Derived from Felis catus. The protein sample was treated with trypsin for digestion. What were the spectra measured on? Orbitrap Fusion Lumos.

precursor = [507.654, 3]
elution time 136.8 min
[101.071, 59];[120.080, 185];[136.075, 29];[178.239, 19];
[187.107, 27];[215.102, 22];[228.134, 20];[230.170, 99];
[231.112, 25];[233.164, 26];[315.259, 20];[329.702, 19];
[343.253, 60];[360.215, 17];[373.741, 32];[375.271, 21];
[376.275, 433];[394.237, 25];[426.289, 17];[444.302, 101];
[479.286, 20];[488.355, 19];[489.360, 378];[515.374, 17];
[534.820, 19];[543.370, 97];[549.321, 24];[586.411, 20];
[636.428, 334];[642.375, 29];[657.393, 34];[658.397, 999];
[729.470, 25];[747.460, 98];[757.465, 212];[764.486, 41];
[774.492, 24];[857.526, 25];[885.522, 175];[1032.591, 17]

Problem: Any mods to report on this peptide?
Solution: Yes, it carries a TMT 6/10/11-plex tag on the N-terminus and a TMT 6/10/11-plex tag on K9.

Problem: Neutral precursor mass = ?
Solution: The value is 1519.940 Da, the product of (m/z − 1.00728) and 3.

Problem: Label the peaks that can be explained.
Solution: 376.275 = y1 | 489.360 = y2 | 636.428 = y3 | 764.486 = y4 | 343.253 = b1 | 444.302 = b2 | 543.370 = b3 | 658.397 = b4 | 757.465 = b5 | 885.522 = b6 | 1032.591 = b7 | 747.460 = y4-NH3 | 426.289 = b2-H2O | 315.259 = a1 | 515.374 = a3 | 729.470 = a5 | 857.526 = a6 | 187.107 = internal VD-CO | 215.102 = internal VD | 228.134 = internal VQ | 101.071 = immonium Q | 120.080 = immonium F | 230.170 = whole tag

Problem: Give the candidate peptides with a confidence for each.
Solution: (tmt)-LTVDVQFLK(tmt)
Confidence: 0.99

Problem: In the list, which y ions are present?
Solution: y1, y2, y3 and y4.

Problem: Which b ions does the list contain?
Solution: b1, b2, b3, b4, b5, b6 and b7.

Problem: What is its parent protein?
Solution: N-acylethanolamine-hydrolyzing acid amidase (NAAA, A0ABI7X3X2), residues 154 to 162.

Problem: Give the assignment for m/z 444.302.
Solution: Ion: b2. m/z: 444.302. Corresponds to the first 2 residues (LT), charge 1+.